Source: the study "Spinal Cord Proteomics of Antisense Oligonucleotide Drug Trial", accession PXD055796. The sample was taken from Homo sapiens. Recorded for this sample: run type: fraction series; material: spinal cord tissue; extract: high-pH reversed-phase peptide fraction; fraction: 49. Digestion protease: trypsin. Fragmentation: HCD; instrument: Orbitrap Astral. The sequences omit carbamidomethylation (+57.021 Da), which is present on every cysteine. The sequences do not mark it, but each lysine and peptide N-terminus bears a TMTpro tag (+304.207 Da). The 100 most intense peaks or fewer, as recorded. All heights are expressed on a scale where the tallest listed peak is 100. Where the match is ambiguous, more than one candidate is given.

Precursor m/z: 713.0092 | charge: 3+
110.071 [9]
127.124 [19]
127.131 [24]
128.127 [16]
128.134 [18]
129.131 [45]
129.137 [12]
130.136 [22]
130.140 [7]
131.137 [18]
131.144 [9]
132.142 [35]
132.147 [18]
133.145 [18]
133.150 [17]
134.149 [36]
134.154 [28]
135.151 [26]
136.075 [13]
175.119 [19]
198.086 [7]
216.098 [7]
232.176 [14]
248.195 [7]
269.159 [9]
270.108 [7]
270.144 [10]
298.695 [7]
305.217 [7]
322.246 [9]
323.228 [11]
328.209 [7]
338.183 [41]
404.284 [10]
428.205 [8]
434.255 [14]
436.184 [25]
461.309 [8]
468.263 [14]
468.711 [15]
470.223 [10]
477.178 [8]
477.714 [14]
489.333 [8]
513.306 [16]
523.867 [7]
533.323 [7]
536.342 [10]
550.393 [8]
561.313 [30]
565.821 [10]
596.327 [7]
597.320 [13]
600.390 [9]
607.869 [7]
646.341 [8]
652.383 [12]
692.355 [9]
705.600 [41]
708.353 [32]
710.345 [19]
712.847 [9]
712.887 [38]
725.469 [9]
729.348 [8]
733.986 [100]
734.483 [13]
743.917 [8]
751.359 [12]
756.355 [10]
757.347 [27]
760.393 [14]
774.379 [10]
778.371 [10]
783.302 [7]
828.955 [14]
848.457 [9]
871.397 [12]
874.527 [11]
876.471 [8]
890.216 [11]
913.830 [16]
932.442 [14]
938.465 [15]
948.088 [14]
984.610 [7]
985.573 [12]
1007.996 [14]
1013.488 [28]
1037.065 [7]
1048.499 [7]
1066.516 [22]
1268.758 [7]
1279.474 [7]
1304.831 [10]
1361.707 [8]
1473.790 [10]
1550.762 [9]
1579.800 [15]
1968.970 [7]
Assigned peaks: 175.119 (y1), 338.183 (y2), 710.345 (y6), 938.465 (y8), 1066.516 (y9), 434.255 (b1), 597.320 (b2), 757.347 (b3), 871.397 (b4), 436.184 (y3-NH3), 1048.499 (y9-H2O), 729.348 (a3), 136.075 (immonium Y), 127.124 (reporter), 127.131 (reporter), 128.127 (reporter), 128.134 (reporter), 129.131 (reporter), 129.137 (reporter), 130.136 (reporter), 130.140 (reporter), 131.137 (reporter), 131.144 (reporter), 132.142 (reporter), 132.147 (reporter), 133.145 (reporter), 133.150 (reporter), 134.149 (reporter), 134.154 (reporter), 135.151 (reporter)
Proposed peptide: EYCNTVQLDSGIDYR
Certainty: confident
Elemental formula: C85[13C]7H142N22[15N]2O32S
Error: -2.8 ppm
Source protein: AFG1-like ATPase (AFG1L, Q8WV93)
Species: Homo sapiens
Precursor neutral mass: 2136.006 Da
Order not fixed by the main ion series: T5-V6, L8-D9, S10-D13